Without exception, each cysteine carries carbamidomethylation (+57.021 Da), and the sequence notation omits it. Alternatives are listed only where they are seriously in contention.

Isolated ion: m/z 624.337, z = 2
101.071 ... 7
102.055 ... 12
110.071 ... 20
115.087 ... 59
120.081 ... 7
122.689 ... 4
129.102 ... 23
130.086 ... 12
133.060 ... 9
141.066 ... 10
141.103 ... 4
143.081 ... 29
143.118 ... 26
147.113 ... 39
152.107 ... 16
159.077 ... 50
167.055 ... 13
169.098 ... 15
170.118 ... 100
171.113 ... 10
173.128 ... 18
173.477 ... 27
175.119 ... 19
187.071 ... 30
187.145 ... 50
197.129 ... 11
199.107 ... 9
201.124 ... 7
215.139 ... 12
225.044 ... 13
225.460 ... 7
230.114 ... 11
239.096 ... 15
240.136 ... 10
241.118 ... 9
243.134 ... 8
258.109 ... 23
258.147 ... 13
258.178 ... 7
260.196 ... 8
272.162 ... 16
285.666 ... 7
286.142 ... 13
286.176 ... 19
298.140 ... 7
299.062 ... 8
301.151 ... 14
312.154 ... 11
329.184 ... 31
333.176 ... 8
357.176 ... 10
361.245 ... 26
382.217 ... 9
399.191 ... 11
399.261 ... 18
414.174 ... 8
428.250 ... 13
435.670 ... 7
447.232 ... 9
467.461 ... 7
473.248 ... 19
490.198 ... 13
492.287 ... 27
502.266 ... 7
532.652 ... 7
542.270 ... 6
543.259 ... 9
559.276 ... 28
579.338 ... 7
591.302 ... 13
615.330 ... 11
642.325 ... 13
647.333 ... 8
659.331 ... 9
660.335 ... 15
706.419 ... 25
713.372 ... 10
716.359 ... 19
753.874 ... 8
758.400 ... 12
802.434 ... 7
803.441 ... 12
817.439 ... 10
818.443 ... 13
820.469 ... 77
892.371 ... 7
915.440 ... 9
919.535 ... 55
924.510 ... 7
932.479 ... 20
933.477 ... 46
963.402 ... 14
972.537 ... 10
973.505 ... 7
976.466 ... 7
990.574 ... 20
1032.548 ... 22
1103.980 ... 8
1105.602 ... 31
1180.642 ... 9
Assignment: AADAVNK(hib)MTIK
Assignment confidence: highly likely, 90%
Runners-up: none close
Modifications: hydroxyisobutyrylation on K7; Calculated mass: 1246.6591 Da; Explained intensity: 32%; Bond coverage: 9 of 10; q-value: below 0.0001; Observed mass: 1246.659 Da; Order not fixed by the main ion series: none
Matched peaks:
ion	m/z
a2	115.087
y1-H2O	129.102
y1-NH3	130.086
b2	143.081
y1	147.113
a3	230.114
b3	258.109
y2	260.196
DAV internal	286.142
ADAV internal	357.176
y3	361.245
VNK(hib) internal	428.250
K(hib)MT internal	447.232
y4	492.287
b10-H2O^2+	542.270
parent-H2O^2+	615.330
y5	706.419
y6-NH3	803.441
y6	820.469
y7	919.535
y8	990.574
y9	1105.602

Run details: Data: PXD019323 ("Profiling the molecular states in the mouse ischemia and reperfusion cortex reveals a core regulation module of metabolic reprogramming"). Species of origin: Mus musculus. Proteins were subjected to digestion with trypsin. Acquisition: HCD on Q Exactive Plus.